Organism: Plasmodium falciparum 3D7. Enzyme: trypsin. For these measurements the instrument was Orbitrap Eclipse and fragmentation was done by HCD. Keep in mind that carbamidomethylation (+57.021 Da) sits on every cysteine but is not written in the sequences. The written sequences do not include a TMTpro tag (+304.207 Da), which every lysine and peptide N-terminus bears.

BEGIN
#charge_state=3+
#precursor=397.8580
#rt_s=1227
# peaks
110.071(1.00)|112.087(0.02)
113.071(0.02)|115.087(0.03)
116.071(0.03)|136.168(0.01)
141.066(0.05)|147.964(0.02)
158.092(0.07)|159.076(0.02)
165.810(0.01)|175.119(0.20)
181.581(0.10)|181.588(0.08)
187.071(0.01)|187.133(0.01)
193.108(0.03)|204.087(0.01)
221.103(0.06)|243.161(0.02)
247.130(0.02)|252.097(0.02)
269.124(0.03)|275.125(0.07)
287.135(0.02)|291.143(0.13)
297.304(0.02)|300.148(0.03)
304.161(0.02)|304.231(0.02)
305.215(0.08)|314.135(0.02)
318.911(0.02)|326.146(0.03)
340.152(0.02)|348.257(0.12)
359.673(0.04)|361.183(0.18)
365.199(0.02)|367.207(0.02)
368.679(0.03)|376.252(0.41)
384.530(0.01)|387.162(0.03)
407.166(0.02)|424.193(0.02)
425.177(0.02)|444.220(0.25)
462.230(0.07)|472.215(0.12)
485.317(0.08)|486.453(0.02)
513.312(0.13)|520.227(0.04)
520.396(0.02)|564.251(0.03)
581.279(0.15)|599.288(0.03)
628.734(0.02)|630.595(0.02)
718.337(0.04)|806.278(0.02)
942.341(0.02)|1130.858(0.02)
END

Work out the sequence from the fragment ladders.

Converting the precursor at m/z 397.8580 (3+) to neutral mass gives 1190.552 Da.

Take water plus a proton (19.018) as the start and read the y series from the C-terminus:
y1 175.119: +156.101 = R
y2 304.161: +129.042 = E
y3 361.183: +57.022 = G
Delta mass, final y ion to intact peptide (MH+): 830.38 = a gap of unknown composition

b series, read from the N-terminus, beginning at a proton (1.007):
b1 376.252: +375.245 = A with the terminal +304.21
b2 513.312: +137.060 = H

Joining the ladders at b 513.312 and y 361.183: 318.07 = a gap of unknown composition

Putting the steps together: AH(318.07 Da)GER. This is not a full sequence.

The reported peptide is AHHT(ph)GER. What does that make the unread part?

HT(ph) weighs 318.073, for the gap of 318.07.
Peptide mass: 1190.552 Da (calculated).

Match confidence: 99%
Explained peaks: {"110.071": "imm H", "112.087": "imm R-NH3", "158.092": "y1-NH3", "159.076": "int(GE-CO)", "175.119": "y1", "187.071": "int(GE)", "247.130": "int(HH-CO)", "275.125": "int(HH)", "287.135": "y2-NH3", "291.143": "y5-H3PO4++", "304.161": "y2", "305.215": "intact tag", "348.257": "a1", "359.673": "y6-H3PO4++", "361.183": "y3", "365.199": "parent-H3PO4+++", "367.207": "b4-H3PO4++", "376.252": "b1", "444.220": "y4-H3PO4", "485.317": "a2", "513.312": "b2", "581.279": "y5-H3PO4", "718.337": "y6-H3PO4"}